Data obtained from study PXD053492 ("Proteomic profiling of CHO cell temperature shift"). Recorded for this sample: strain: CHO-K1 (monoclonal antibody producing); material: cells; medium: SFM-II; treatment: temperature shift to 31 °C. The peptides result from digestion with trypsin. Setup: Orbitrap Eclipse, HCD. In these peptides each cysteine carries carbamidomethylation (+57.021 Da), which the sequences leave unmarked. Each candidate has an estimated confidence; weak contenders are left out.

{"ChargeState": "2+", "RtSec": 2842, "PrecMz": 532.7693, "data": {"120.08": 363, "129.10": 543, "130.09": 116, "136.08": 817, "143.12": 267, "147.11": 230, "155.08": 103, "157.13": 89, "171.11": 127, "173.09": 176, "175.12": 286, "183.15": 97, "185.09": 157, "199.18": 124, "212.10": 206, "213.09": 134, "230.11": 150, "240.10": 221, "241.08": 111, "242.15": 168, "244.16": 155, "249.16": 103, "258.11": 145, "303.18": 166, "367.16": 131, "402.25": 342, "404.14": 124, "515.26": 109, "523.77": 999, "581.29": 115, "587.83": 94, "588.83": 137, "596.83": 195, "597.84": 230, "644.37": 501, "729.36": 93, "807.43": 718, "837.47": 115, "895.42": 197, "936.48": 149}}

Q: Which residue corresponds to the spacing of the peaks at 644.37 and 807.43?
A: Gap: 163.06 | Match: tyrosine (Y) | Residue mass: 163.06

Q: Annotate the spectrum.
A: 175.12 is y1+ +R; 303.18 is y2+ +Q; 402.25 is y3+ +V; 644.37 is y5+ +LE; 807.43 is y6+ +Y; 936.48 is y7+ +E; 258.11 is b2+ +QE; 240.10 is b2-H2O+; 241.08 is b2-NH3+; 404.14 is b3-NH3+; 230.11 is a2+; 523.77 is p-H2O++; 136.08 is immonium Y

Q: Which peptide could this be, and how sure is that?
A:
  QEYLEVQR - 99%

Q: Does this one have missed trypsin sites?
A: No missed cleavages.

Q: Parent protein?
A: Hepatocyte growth factor-regulated tyrosine kinase substrate (Hgs, G3GX75), residues 521 to 528.

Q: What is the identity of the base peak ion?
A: The ion observed at m/z 523.77 is p-H2O++. It represents the whole peptide after loss of water.

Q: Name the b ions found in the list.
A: b2.